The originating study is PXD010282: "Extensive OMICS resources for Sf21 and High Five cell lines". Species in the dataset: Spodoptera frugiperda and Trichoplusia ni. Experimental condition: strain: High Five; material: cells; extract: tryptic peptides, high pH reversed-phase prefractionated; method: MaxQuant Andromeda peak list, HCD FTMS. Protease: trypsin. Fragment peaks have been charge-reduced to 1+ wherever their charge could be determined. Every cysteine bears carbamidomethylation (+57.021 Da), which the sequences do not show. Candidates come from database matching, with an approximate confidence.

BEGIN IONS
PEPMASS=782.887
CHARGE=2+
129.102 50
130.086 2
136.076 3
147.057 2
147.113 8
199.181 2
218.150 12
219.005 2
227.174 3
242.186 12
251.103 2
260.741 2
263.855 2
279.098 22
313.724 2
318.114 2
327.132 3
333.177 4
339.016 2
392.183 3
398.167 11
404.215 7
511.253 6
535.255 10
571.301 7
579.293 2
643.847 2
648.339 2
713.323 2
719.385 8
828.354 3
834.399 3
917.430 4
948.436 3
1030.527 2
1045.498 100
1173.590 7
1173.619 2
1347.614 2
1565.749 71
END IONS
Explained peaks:
y1 +K	147.113
y2 +A	218.150
y3 +D	333.177
y4 +A	404.215
y5 +M	535.255
y6 +I	648.339
y7 +A	719.385
y8 +D	834.399
y9 +N	948.436
y10 +P	1045.498
y11 +K	1173.590
y12++ +L	643.847
b2 +YD	279.098
b3 +L	392.183
b8	917.430
b9 +I	1030.527
b12 +MAD	1347.614
y1-H2O	129.102
y1-NH3	130.086
a2	251.103
internal LK	242.186
internal MAD	318.114
internal PND	327.132
internal PNDA	398.167
internal PNDAI	511.253
immonium Y	136.076
Proposed peptide: YDLKPNDAIMADAK
Confidence in the match: very high, 99%
Lower-ranked matches: none
Calculated monoisotopic mass: 1563.7603 Da
Explained intensity: 74%
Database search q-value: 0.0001
Protein match: Adenosine kinase (LOC113503681, A0A7E5WMF2)
Species: Trichoplusia ni
Order not fixed by the main ion series: Y1-D2